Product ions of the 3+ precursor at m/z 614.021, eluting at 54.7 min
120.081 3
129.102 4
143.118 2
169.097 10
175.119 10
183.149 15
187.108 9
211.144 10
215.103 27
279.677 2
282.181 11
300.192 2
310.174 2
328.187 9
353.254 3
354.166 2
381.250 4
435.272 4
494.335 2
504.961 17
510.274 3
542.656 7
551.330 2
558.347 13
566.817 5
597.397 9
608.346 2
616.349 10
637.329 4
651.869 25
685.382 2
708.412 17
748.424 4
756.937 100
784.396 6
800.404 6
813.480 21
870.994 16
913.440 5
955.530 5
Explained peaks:
  175.12 y_1
  183.15 LP-CO internal
  187.11 a_2
  211.14 LP internal
  215.10 b_2
  279.68 y_4++
  282.18 PLA internal
  300.19 a_3
  310.17 b_3-H2O
  328.19 b_3
  381.25 PLAV internal
  494.34 PLAVL internal
  504.96 y_13+++
  510.27 y_8++
  542.66 y_14+++
  558.35 y_4
  566.82 y_9++
  608.35 precursor-NH3+++
  616.35 y_10++
  651.87 y_11++
  708.41 y_12++
  748.42 y_13-NH3++
  756.94 y_13++
  813.48 y_14++
  870.99 y_15++
Candidate: VDLPLAVLSKMDINRR
Reliability: very high
Modified residues: none; Monoisotopic mass: 1839.0400 Da; Intensity explained: 83%; Bond coverage: 10 of 15; Source protein: dCTP pyrophosphatase 1 (DCTPP1, Q9H773); Protein's organism: Homo sapiens; Observed mass: 1839.041 Da; Stretches of unproven order: S9-D12, I13-R15

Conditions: The sample analysed here came from Homo sapiens. The protease here was trypsin. The fragmentation method was HCD.